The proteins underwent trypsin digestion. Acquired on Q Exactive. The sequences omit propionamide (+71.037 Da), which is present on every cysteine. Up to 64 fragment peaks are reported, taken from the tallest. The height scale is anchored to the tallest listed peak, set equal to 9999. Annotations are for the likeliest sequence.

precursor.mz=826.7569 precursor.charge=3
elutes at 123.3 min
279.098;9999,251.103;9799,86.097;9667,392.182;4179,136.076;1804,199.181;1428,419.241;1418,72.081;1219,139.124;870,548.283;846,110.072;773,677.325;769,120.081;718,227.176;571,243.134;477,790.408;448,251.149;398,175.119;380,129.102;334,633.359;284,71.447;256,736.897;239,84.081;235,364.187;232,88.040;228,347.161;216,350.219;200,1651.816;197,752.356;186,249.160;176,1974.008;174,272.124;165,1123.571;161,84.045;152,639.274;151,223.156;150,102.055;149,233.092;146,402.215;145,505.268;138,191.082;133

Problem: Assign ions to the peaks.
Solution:
- 72.081: imm. V
- 84.045: imm. E-18
- 86.097: imm. L/I
- 88.040: a1
- 102.055: imm. E
- 110.072: imm. H
- 120.081: imm. F
- 136.076: imm. Y
- 175.119: y1
- 199.181: int(LI-28)
- 223.156: int(HL-28)
- 227.176: int(LI)
- 243.134: int(IE)
- 251.103: a2
- 251.149: int(HL)
- 279.098: b2
- 350.219: int(VHL)
- 364.187: a3
- 392.182: b3
- 402.215: y3-17
- 419.241: y3
- 505.268: b4
- 548.283: y4
- 677.325: y5
- 736.897: y12^2
- 790.408: y6
- 1123.571: y9
- 1974.008: y17

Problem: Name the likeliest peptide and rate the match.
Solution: DYLIEDGTVHLVYGILEEPFR
Probability correct: 99%

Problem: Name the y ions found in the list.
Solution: y1, y3, y4, y5, y6, y9, y12 and y17.